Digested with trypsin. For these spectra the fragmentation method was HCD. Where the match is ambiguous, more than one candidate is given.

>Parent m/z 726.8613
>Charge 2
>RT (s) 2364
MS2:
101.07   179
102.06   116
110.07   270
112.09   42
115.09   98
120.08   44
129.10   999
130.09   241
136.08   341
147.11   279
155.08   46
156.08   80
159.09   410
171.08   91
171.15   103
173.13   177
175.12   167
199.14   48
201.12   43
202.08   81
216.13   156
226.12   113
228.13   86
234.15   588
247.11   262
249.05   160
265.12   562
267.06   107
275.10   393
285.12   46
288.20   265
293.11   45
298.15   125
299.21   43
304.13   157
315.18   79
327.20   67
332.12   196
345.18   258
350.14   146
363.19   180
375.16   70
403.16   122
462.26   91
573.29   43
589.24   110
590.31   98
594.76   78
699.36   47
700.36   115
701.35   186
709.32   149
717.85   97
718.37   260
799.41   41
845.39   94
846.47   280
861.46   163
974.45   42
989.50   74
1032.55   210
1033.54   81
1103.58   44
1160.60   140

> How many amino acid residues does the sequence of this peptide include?
12 residues long.

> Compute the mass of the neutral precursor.
The value is 1451.708 Da, the product of (m/z − 1.00728) and 2.

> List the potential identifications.
EYGAWKQQVESK
Confidence in the match: firm

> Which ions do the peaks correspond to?
y_1-H2O 129.10; y_2 234.15; a_2 265.12; immonium W 159.09; b_2-H2O 275.10; immonium Y 136.08; y_7 846.47; y_1 147.11; y_6 718.37; y_3-H2O 345.18; y_1-NH3 130.09; y_8 1032.55; b_3-H2O 332.12; y_6-NH3 701.35; y_3 363.19; immonium Q 101.07; y_2-H2O 216.13; b_3 350.14; y_10 1160.60; b_4-H2O 403.16; a_1 102.06; y_6-H2O 700.36; b_5-H2O 589.24; y_5 590.31; p-H2O++ 717.85; b_7-H2O 845.39; y_4 462.26; int. QV 228.13; int. WK 315.18; b_2 293.11; y_9 1103.58; y_5-NH3 573.29; b_8-NH3 974.45

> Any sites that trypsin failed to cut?
1 in total, after K6.